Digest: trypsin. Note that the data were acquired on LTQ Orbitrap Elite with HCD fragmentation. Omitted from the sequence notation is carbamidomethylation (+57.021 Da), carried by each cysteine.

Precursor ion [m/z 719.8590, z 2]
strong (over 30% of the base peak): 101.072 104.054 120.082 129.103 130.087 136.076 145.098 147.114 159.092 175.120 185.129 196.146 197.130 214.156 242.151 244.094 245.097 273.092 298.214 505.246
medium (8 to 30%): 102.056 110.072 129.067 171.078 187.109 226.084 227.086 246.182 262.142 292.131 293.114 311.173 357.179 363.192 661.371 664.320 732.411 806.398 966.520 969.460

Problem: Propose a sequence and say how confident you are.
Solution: ENIIYGPFPTCK - near certain, 99%

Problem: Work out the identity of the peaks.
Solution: a1+ 102.056; immonium F 120.082; y1-H2O+ 129.103; y1-NH3+ 130.087; immonium Y 136.076; y1+ 147.114; b2-H2O+ 226.084; b2+ 244.094; b3+ 357.179; y4+ 505.246; y7+ 806.398; y8+ 969.460